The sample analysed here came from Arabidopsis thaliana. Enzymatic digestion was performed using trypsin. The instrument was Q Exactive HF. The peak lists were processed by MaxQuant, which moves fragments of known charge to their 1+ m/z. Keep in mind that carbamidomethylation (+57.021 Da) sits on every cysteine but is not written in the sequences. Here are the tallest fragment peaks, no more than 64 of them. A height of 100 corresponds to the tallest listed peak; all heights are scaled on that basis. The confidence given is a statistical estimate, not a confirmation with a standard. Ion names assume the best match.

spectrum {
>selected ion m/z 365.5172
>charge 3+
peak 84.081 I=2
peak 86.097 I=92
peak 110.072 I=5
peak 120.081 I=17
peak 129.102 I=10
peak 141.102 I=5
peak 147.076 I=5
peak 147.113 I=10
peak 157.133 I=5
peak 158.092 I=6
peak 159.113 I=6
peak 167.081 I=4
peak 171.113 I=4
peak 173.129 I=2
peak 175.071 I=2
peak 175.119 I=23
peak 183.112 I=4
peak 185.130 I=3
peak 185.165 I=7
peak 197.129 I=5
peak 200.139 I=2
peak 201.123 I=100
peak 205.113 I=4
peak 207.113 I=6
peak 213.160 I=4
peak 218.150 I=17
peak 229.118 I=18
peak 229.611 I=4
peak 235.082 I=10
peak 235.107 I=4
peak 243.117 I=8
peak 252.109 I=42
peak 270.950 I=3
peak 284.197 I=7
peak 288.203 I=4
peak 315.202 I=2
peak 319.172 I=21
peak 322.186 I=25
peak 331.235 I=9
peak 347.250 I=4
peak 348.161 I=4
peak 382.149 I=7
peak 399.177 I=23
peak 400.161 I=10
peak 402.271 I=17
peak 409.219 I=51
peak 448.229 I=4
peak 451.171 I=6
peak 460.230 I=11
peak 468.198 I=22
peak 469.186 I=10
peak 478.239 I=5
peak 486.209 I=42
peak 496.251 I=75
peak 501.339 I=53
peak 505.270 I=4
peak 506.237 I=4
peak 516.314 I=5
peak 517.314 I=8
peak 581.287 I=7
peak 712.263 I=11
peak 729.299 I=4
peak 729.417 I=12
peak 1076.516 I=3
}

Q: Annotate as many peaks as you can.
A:
  175.119 y1
  322.186 y2
  409.219 y3
  205.113 y3++
  496.251 y4
  252.109 b2
  399.177 b3
  486.209 b4
  158.092 y1-NH3
  478.239 y4-H2O
  235.082 b2-NH3
  382.149 b3-NH3
  468.198 b4-H2O
  469.186 b4-NH3
  581.287 b5-H2O
  147.076 SS-CO internal
  173.129 SL-CO internal
  175.071 SS internal
  183.112 SL-H2O internal
  201.123 SL internal
  207.113 FS-CO internal
  235.107 FS internal
  86.097 imm L/I
  110.072 imm H
  120.081 imm F

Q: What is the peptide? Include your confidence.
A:
1. NHFSLSSFR (99%)

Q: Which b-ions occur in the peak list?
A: b2, b3 and b4.

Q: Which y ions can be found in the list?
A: y1, y2, y3 and y4.